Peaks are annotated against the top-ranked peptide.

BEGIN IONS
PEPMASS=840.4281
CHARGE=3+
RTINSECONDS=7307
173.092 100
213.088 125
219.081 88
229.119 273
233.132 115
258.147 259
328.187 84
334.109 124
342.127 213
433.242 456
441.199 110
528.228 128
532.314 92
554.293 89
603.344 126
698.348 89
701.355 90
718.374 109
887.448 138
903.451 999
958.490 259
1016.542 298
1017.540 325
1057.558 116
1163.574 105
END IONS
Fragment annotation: 433.24 -> y4, 532.31 -> y5 +V, 603.34 -> y6 +A, 718.37 -> y7 +D, 903.45 -> y9 +GQ, 1016.54 -> y10 +I, 1163.57 -> y11 +M[Oxidation], 258.15 -> b3 +AVS, 698.35 -> b7, 958.49 -> b9 +LF, 1057.56 -> b10 +V, 701.36 -> y7-NH3, 173.09 -> int TA, 213.09 -> int PD, 219.08 -> int AM[Oxidation], 229.12 -> int EV, 328.19 -> int VID, 334.11 -> int DAM[Oxidation], 441.20 -> int PDEV, 1017.54 -> y10 isotope
Sequence: AVSPDEVLFVIDAM[Oxidation]IGQDAVNTAK
Est. probability: 90%
Competing matches: n/a
Molecular formula: C110H179N27O38S | Calculated mass: 2518.2625 Da | Precursor mass error: -0.0 ppm | Backbone bonds with an ion: 11 of 23 | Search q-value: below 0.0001 | Order not shown by the fragments: A1-S3, P4-V7, L8-F9, I11-A13, G16-Q17, N21-K24

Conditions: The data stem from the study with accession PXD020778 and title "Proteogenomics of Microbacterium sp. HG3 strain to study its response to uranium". The specimen is from Microbacterium sp. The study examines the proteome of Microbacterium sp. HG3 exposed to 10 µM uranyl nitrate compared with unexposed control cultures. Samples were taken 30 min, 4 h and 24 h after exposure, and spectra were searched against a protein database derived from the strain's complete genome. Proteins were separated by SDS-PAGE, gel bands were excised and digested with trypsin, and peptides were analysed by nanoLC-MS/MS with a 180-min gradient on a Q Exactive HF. The protein sample was treated with trypsin for digestion. The instrument was Q Exactive HF.